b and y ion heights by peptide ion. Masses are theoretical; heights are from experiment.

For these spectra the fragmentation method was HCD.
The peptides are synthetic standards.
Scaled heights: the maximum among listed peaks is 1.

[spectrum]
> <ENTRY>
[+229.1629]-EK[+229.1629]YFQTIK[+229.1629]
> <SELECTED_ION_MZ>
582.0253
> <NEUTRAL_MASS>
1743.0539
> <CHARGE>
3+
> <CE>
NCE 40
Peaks
m/z 358.7390 | height 0.33 | label b2++;
m/z 359.2128 | height 0.29 | label b1;
m/z 376.2757 | height 1.00 | label y1;
m/z 440.2707 | height 0.42 | label b3++;
m/z 489.3598 | height 0.46 | label y2;
m/z 513.8049 | height 0.38 | label b4++;
m/z 514.8026 | height 0.04 | label y6++;
m/z 577.8342 | height 0.58 | label b5++;
m/z 590.4075 | height 0.54 | label y3;
m/z 628.3580 | height 0.40 | label b6++;
m/z 684.9000 | height 0.11 | label b7++;
m/z 693.4315 | height 0.21 | label y7++;
m/z 716.4707 | height 0.10 | label b2;
m/z 718.4661 | height 0.30 | label y4;
m/z 865.5345 | height 0.22 | label y5;
m/z 879.5340 | height 0.09 | label b3;
m/z 1026.6024 | height 0.09 | label b4;
m/z 1028.5978 | height 0.14 | label y6;
m/z 1154.6610 | height 0.08 | label b5;
m/z 1255.7087 | height 0.05 | label b6;
m/z 1368.7927 | height 0.02 | label b7

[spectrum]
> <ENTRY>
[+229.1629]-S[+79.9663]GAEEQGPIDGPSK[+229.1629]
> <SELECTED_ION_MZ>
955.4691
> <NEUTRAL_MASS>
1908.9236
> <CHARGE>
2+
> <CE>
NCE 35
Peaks
m/z 376.2757 | height 0.17 | label y1;
m/z 397.1686 | height 0.08 | label b1;
m/z 454.1900 | height 0.02 | label b2;
m/z 463.3078 | height 0.02 | label y2;
m/z 525.2272 | height 0.05 | label b3;
m/z 560.3605 | height 0.11 | label y3;
m/z 617.3820 | height 1.00 | label y4;
m/z 654.2697 | height 0.05 | label b4;
m/z 732.4089 | height 0.14 | label y5;
m/z 783.3123 | height 0.06 | label b5;
m/z 845.4930 | height 0.01 | label y6;
m/z 911.3709 | height 0.04 | label b6;
m/z 942.5458 | height 0.08 | label y7;
m/z 968.3924 | height 0.03 | label b7;
m/z 999.5672 | height 0.14 | label y8;
m/z 1127.6259 | height 0.03 | label y9;
m/z 1256.6685 | height 0.03 | label y10;
m/z 1293.5562 | height 0.05 | label b10;
m/z 1385.7109 | height 0.01 | label y11;
m/z 1513.7695 | height 0.02 | label y13

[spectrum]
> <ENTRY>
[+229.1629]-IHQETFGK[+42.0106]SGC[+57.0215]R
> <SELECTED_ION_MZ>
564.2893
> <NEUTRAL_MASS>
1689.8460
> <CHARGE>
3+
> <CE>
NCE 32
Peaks
m/z 175.1190 | height 0.25 | label y1;
m/z 240.6602 | height 0.07 | label b2++;
m/z 304.6895 | height 0.69 | label b3++;
m/z 325.1580 | height 0.05 | label y5++;
m/z 343.2543 | height 0.24 | label b1;
m/z 369.2108 | height 0.81 | label b4++;
m/z 392.1711 | height 0.19 | label y3;
m/z 419.7346 | height 0.40 | label b5++;
m/z 427.2029 | height 0.08 | label y7++;
m/z 479.2031 | height 0.68 | label y4;
m/z 480.3132 | height 0.85 | label b2;
m/z 521.7796 | height 0.05 | label b7++;
m/z 606.8323 | height 0.05 | label b8++;
m/z 608.3718 | height 0.16 | label b3;
m/z 649.3086 | height 0.23 | label y5;
m/z 706.3301 | height 1.00 | label y6;
m/z 737.4144 | height 0.16 | label b4;
m/z 838.4620 | height 0.12 | label b5;
m/z 853.3985 | height 0.63 | label y7;
m/z 954.4462 | height 0.32 | label y8;
m/z 1083.4888 | height 0.13 | label y9

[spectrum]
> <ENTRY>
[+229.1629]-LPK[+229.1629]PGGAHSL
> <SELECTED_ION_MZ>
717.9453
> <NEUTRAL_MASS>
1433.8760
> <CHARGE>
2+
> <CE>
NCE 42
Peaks
m/z 110.0706 | height 0.59 | label imm H;
m/z 132.1019 | height 0.01 | label y1;
m/z 219.1339 | height 0.04 | label y2;
m/z 343.2543 | height 1.00 | label b1;
m/z 356.1928 | height 0.30 | label y3;
m/z 427.2299 | height 0.03 | label y4;
m/z 440.3070 | height 0.07 | label b2;
m/z 476.3232 | height 0.05 | label b5++;
m/z 484.2514 | height 0.04 | label y5;
m/z 504.8340 | height 0.25 | label b6++;
m/z 540.3525 | height 0.22 | label b7++;
m/z 541.2729 | height 0.06 | label y6;
m/z 546.8218 | height 0.04 | label y9++;
m/z 608.8820 | height 0.18 | label b8++;
m/z 638.3256 | height 0.85 | label y7;
m/z 652.3979 | height 0.09 | label b9++;
m/z 797.5649 | height 0.14 | label b3;
m/z 951.6392 | height 0.02 | label b5;
m/z 995.5836 | height 0.08 | label y8;
m/z 1008.6606 | height 0.04 | label b6;
m/z 1079.6978 | height 0.05 | label b7;
m/z 1092.6364 | height 0.39 | label y9

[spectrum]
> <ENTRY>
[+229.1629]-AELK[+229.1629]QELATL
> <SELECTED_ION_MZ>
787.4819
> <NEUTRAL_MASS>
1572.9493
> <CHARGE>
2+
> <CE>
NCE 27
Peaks
m/z 233.1496 | height 0.05 | label y2;
m/z 301.2073 | height 0.08 | label b1;
m/z 430.2499 | height 0.12 | label b2;
m/z 514.8289 | height 0.07 | label b5++;
m/z 543.3340 | height 0.04 | label b3;
m/z 579.3502 | height 0.38 | label b6++;
m/z 635.8922 | height 0.57 | label b7++;
m/z 671.4108 | height 1.00 | label b8++;
m/z 721.9346 | height 0.66 | label b9++;
m/z 1144.7139 | height 0.02 | label y8

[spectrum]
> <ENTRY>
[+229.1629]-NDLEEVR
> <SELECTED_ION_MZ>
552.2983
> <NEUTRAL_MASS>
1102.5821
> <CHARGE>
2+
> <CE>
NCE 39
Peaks
m/z 175.1190 | height 0.68 | label y1;
m/z 274.1874 | height 1.00 | label y2;
m/z 344.2131 | height 0.09 | label b1;
m/z 403.2299 | height 0.17 | label y3;
m/z 459.2401 | height 0.58 | label b2;
m/z 532.2725 | height 0.07 | label y4;
m/z 572.3242 | height 0.25 | label b3;
m/z 645.3566 | height 0.37 | label y5;
m/z 701.3668 | height 0.53 | label b4;
m/z 760.3835 | height 0.06 | label y6;
m/z 830.4093 | height 0.67 | label b5;
m/z 929.4777 | height 0.10 | label b6